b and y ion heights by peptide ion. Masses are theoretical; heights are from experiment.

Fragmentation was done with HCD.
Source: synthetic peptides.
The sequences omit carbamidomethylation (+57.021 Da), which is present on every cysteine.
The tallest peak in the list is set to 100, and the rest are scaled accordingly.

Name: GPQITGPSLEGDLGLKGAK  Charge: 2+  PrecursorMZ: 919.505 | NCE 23
275.171:29 "y3"
283.140:40 "b3"
396.224:49 "b4"
403.266:9 "y4"
497.272:77 "b5"
554.293:49 "b6"
573.372:20 "y6"
671.372:6 "y14(2+)"
686.456:60 "y7"
721.896:26 "y15(2+)"
778.438:46 "y16(2+)"
842.467:17 "y17(2+)"
846.452:23 "b18(2+)"
851.462:9 "b9"
858.504:34 "y9"
890.994:6 "y18(2+)"
980.505:26 "b10"
987.547:34 "y10"
1152.553:34 "b12"
1187.663:6 "y12"
1284.716:80 "y13"
1341.737:100 "y14"
1442.785:66 "y15"
1555.869:9 "y16"

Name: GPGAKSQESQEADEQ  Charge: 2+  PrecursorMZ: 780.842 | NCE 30
147.076:100 "y1"
276.119:24 "y2"
283.140:24 "b4"
391.146:26 "y3"
411.235:15 "b5"
462.183:21 "y4"
550.254:11 "b11(2+)"
643.286:49 "b13(2+)"
755.368:39 "b8"
842.400:28 "b9"
970.459:44 "b10"
1099.501:42 "b11"
1170.539:52 "b12"
1285.566:34 "b13"
1414.608:35 "b14"

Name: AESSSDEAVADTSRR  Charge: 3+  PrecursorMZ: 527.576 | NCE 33
175.119:4 "y1"
201.087:21 "b2"
260.154:2 "y4(2+)"
288.119:2 "b3"
353.186:1 "y6(2+)"
402.720:2 "y7(2+)"
438.238:7 "y8(2+)"
502.760:17 "y9(2+)"
519.300:6 "y4"
560.273:7 "y10(2+)"
577.210:1 "b6"
603.789:16 "y11(2+)"
647.305:18 "y12(2+)"
690.821:100 "y13(2+)"
705.364:1 "y6"
755.342:6 "y14(2+)"

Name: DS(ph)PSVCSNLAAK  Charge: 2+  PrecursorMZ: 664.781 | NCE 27
147.113:11 "y1"
218.150:14 "y2"
283.033:6 "b2"
289.187:15 "y3"
402.271:5 "y4"
431.726:1 "y8(2+)"
467.117:2 "b4"
516.314:6 "y5"
523.769:77 "y10(2+)"
566.186:1 "b5"
603.346:25 "y6"
763.377:100 "y7"
862.445:32 "y8"
949.477:43 "y9"
1046.530:12 "y10"

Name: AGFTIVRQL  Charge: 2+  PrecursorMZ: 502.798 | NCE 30
129.066:5 "b2"
132.102:3 "y1"
260.160:2 "y2"
276.134:17 "b3"
314.711:2 "y5(2+)"
365.235:1 "y6(2+)"
373.221:3 "b7(2+)"
377.182:15 "b4"
416.262:32 "y3"
438.769:3 "y7(2+)"
490.266:2 "b5"
515.330:100 "y4"
589.334:1 "b6"
628.414:74 "y5"
729.462:81 "y6"
745.436:7 "b7"
873.494:3 "b8"
876.530:8 "y7"
933.552:9 "y8"

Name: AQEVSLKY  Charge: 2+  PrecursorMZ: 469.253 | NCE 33
182.081:31 "y1"
200.103:100 "b2"
305.184:2 "y5(2+)"
310.176:93 "y2"
329.146:30 "b3"
423.260:17 "y3"
428.214:2 "b4"
433.735:2 "y7(2+)"
510.292:44 "y4"
515.246:1 "b5"
609.361:27 "y5"
738.403:64 "y6"
866.462:2 "y7"

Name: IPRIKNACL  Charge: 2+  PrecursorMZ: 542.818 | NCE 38
132.102:15 "y1"
211.144:5 "b2"
292.133:85 "y2"
304.716:5 "b5(2+)"
361.737:19 "b6(2+)"
363.170:3 "y3"
367.245:40 "b3"
397.256:39 "b7(2+)"
477.271:20 "b8(2+)"
480.329:13 "b4"
486.276:100 "y8(2+)"
605.308:4 "y5"
608.424:53 "b5"
718.392:8 "y6"
722.467:59 "b6"
793.504:54 "b7"
874.493:16 "y7"
953.535:10 "b8"
971.545:96 "y8"

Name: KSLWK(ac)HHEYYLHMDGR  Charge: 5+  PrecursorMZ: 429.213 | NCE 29
175.119:13 "y1"
232.140:100 "y2"
239.608:3 "y4(2+)"
308.137:63 "y5(2+)"
347.167:67 "y3"
364.679:24 "y6(2+)"
440.865:23 "y10(3+)"
446.211:19 "y7(2+)"
478.208:95 "y4"
480.264:3 "b7(2+)"
486.551:50 "y11(3+)"
515.298:8 "b4"
527.742:13 "y8(2+)"
543.253:44 "y12(3+)"
544.785:3 "b8(2+)"
592.264:14 "y9(2+)"
605.279:55 "y13(3+)"
615.267:53 "y5"
626.317:12 "b9(2+)"
660.793:40 "y10(2+)"
707.849:9 "b10(2+)"
728.351:19 "y6"
729.323:21 "y11(2+)"
764.391:4 "b11(2+)"
814.375:3 "y12(2+)"
891.414:11 "y7"
1054.477:9 "y8"
1183.520:4 "y9"

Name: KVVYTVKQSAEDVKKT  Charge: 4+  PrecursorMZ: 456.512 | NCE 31
120.066:27 "y1"
228.171:19 "b2"
238.166:100 "y4(2+)"
248.160:27 "y2"
295.679:15 "y5(2+)"
296.179:6 "b5(2+)"
327.239:13 "b3"
360.200:6 "y6(2+)"
376.255:35 "y3"
378.544:8 "y10(3+)"
395.719:2 "y7(2+)"
411.566:4 "y11(3+)"
439.235:15 "y8(2+)"
445.249:12 "y12(3+)"
450.242:6 "b12(3+)"
475.324:13 "y4"
490.302:12 "b4"
499.603:12 "y13(3+)"
503.264:12 "y9(2+)"
517.306:13 "b9(2+)"
532.626:17 "y14(3+)"
552.824:6 "b10(2+)"
565.649:8 "y15(3+)"
567.312:23 "y10(2+)"
568.661:4 "b15(3+)"
590.351:19 "y5"
591.350:19 "b5"
616.846:12 "y11(2+)"
617.346:10 "b11(2+)"
667.370:31 "y12(2+)"
674.859:15 "b12(2+)"
690.419:15 "b6"
719.393:15 "y6"
748.901:40 "y13(2+)"
790.430:6 "y7"
798.436:6 "y14(2+)"
818.513:4 "b7"
877.463:8 "y8"
1005.521:6 "y9"

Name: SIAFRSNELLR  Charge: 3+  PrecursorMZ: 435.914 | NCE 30
175.119:7 "y1"
201.123:6 "b2"
401.287:2 "y3"
444.257:1 "y7(2+)"
517.791:10 "y8(2+)"
553.309:100 "y9(2+)"
609.851:2 "y10(2+)"
731.405:4 "y6"

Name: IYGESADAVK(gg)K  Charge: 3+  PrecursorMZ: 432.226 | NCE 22
147.113:16 "y1"
244.663:6 "y3(2+)"
277.155:46 "b2"
280.182:14 "y4(2+)"
337.695:17 "y5(2+)"
389.251:56 "y2"
416.730:24 "y7(2+)"
463.219:9 "b4"
481.251:27 "y8(2+)"
488.319:55 "y3"
509.762:87 "y9(2+)"
550.251:12 "b5"
559.356:44 "y4"
591.293:100 "y10(2+)"
621.288:13 "b6"
674.383:71 "y5"
736.315:33 "b7"
745.420:20 "y6"
807.352:7 "b8"
832.452:48 "y7"
961.495:7 "y8"
1018.516:7 "y9"

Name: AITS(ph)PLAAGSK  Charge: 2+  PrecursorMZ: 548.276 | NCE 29
147.113:27 "y1"
185.128:57 "b2"
234.145:7 "y2"
286.176:10 "b3"
291.166:12 "y3"
322.192:8 "y7(2+)"
362.203:26 "y4"
433.241:26 "y5"
456.215:37 "y9(2+)"
512.757:8 "y10(2+)"
546.325:12 "y6"
643.377:100 "y7"
810.376:23 "y8"
911.423:64 "y9"